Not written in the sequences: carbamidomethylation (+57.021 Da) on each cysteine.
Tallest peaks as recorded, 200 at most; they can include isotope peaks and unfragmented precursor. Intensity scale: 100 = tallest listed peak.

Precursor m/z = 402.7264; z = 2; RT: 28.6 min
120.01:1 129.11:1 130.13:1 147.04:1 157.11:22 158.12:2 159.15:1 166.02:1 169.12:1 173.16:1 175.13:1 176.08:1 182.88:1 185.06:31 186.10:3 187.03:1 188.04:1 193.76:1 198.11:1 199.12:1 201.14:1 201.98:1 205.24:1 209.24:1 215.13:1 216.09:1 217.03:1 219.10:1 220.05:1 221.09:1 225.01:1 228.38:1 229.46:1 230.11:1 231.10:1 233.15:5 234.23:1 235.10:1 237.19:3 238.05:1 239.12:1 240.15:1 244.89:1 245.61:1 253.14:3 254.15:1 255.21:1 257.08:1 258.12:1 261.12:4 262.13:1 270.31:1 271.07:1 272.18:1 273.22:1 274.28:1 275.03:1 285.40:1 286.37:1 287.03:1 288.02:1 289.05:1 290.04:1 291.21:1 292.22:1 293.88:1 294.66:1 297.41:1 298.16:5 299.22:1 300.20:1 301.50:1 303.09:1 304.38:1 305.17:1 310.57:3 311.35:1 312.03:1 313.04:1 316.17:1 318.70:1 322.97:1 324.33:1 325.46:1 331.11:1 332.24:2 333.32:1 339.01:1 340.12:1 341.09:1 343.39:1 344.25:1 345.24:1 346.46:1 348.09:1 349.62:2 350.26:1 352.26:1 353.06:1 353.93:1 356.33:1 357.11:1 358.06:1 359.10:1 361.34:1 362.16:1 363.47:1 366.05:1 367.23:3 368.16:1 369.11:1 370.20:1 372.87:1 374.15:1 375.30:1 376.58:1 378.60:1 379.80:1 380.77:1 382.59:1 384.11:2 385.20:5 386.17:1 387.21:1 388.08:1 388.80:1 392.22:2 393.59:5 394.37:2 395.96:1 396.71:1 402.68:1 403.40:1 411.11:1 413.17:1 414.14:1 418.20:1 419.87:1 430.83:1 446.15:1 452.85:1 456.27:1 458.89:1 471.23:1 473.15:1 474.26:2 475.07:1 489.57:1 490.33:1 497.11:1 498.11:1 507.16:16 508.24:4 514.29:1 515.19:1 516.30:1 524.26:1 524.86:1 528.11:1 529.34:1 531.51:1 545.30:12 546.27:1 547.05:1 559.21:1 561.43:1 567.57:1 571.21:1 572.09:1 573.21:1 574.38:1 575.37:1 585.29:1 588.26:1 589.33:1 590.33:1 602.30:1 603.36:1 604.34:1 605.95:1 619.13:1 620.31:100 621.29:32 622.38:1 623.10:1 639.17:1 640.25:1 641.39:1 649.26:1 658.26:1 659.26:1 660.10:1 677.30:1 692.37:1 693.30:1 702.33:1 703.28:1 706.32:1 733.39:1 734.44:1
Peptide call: ALIDTGSK, 99%
Mods: none | Molecular formula: C34H61N9O13 | Matched intensity: 70% | Backbone bonds with an ion: 4 of 7 | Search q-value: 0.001 | Protein: Transcription termination factor Rho (rho, P0AG32) | Residues: 319-326 | Protein's organism: Escherichia coli | Specificity: one end was not made by the enzyme
Peak assignments:
157.11  a_2
185.06  b_2
298.16  b_3
310.57  y_6^2
367.23  y_7^2
385.20  a_4
392.22  y_4
393.59  precursor-H2O^2
507.16  y_5
508.24  y_5 iso1
620.31  y_6
621.29  y_6 iso1

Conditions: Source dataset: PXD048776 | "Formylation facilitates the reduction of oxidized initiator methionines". Origin (species): Escherichia coli. Recorded for this sample: method: C18 nanoLC, Orbitrap Fusion Lumos, positive mode, DDA CID. Protein digestion was performed with trypsin. Fragmentation was done with CID. Low-resolution MS/MS; allow 0.5 m/z on fragment masses.